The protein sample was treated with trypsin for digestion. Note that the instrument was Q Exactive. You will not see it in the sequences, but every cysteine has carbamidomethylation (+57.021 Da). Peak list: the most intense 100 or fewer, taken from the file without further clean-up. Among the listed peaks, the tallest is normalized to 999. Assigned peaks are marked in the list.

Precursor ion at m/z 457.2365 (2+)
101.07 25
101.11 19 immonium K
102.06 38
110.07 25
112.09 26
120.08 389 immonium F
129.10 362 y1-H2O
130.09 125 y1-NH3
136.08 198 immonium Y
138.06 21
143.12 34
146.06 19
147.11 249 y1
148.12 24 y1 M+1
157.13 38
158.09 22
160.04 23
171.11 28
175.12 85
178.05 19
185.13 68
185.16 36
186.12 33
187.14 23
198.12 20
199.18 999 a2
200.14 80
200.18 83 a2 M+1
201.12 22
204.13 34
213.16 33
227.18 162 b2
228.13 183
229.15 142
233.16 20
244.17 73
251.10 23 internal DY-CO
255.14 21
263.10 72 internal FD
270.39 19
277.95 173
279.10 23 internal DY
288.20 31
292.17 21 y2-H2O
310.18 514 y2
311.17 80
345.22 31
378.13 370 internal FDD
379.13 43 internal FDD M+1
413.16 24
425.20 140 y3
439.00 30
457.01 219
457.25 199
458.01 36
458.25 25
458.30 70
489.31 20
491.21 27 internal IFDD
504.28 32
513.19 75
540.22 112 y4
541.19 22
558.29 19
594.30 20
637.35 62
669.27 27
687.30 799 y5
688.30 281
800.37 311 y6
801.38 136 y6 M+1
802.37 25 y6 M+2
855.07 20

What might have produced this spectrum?
IIFDDYK (0.99)

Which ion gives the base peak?
Assignment for m/z 199.18: a2, i.e. the first 2 residues (II), charge 1+, minus CO.

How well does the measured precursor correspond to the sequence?
Referenced to the computed m/z of 457.2369, the error is -0.9 ppm.

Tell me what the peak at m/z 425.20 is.
The ion y3 accounts for m/z 425.20: the last 3 residues (DYK), charge 1+.

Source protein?
Immunity protein WapI (wapI, Q07836), residues 97 to 103.